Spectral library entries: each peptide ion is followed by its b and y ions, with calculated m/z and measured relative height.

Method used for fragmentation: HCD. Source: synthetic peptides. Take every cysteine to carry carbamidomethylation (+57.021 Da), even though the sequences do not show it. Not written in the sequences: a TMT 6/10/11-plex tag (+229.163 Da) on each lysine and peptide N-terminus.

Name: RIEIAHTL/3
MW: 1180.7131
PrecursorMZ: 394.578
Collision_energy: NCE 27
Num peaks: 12
132.102 9 y1
193.639 1 b1^2
233.150 27 y2
314.703 8 b3^2
371.245 4 b4^2
386.271 1 b1
406.763 54 b5^2
475.293 100 b6^2
525.817 8 b7^2
628.398 2 b3
741.482 2 b4
812.519 19 b5

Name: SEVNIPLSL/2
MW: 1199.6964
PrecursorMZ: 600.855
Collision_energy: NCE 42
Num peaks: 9
132.102 6 y1
219.134 12 y2
317.202 4 b1
429.271 3 y4
446.245 24 b2
545.313 24 b3
659.356 100 b4
772.440 25 b5
869.493 1 b6

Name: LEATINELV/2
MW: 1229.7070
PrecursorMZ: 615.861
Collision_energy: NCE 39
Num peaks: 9
118.086 4 y1
231.170 15 y2
343.254 11 b1
472.297 20 b2
543.334 28 b3
644.382 100 b4
757.466 48 b5
871.509 46 b6
1000.551 36 b7

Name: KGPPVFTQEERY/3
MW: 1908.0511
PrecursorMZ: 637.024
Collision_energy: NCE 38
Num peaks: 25
182.081 18 y1
294.218 25 b1^2
322.728 100 b2^2
338.182 33 y2
371.255 58 b3^2
419.781 7 b4^2
467.225 66 y3
469.315 100 b5^2
542.850 64 b6^2
587.428 24 b1
593.373 44 b7^2
596.267 8 y4
633.312 6 y10^2
644.450 19 b2
657.403 34 b8^2
721.924 44 b9^2
724.326 14 y5
786.445 20 b10^2
825.374 30 y6
937.624 9 b5
972.442 39 y7
1071.510 7 y8
1168.563 31 y9
1265.616 9 y10
1322.638 19 y11

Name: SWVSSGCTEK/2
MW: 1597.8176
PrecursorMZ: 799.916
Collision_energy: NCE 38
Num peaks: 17
317.202 100 b1
376.276 83 y1
503.282 98 b2
505.318 26 y2
602.350 57 b3
606.366 24 y3
689.382 31 b4
766.397 17 y4
776.414 19 b5
823.418 31 y5
833.435 11 b6
910.450 32 y6
993.466 11 b7
997.482 69 y7
1096.551 27 y8
1223.556 12 b9
1282.630 16 y9

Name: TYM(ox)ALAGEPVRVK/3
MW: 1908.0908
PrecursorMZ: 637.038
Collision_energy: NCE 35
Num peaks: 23
316.226 2 y3^2
331.218 27 b1
376.276 32 y1
414.287 100 y5^2
475.344 21 y2
478.808 2 y6^2
494.281 14 b2
507.319 5 y7^2
542.837 10 y8^2
599.379 12 y9^2
634.898 24 y10^2
708.416 2 y11^2
712.354 15 b4
717.884 2 b11^2
789.947 5 y12^2
825.438 8 b5
896.475 4 b6
953.496 3 b7
956.609 2 y6
1013.630 13 y7
1082.539 12 b8
1197.752 7 y9
1268.789 4 y10

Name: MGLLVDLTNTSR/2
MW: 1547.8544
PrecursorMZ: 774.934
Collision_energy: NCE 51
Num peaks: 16
175.119 54 y1
262.151 17 y2
346.190 4 y6^2
361.211 49 b1
363.199 8 y3
418.232 94 b2
477.242 7 y4
531.316 100 b3
578.289 5 y5
644.400 57 b4
691.373 24 y6
743.469 9 b5
806.400 2 y7
858.496 40 b6
905.469 1 y8
971.580 1 b7

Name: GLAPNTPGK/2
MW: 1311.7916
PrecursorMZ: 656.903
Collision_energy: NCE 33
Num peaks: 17
287.192 12 b1
376.276 9 y1
400.276 43 b2
421.750 4 y6^2
433.297 3 y2
457.269 2 y7^2
471.313 100 b3
530.350 59 y3
568.366 2 b4
631.398 11 y4
682.409 10 b5
745.441 4 y5
783.456 21 b6
842.493 76 y6
913.530 18 y7
937.530 2 b8
1026.615 3 y8

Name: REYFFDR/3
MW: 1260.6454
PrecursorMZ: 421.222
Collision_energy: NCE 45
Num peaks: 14
175.119 100 y1
193.639 25 b1^2
258.161 20 b2^2
290.146 16 y2
339.692 9 b3^2
386.271 4 b1
413.226 2 b4^2
437.214 28 y3
515.314 3 b2
584.283 16 y4
678.377 3 b3
747.346 6 y5
825.446 1 b4
876.389 5 y6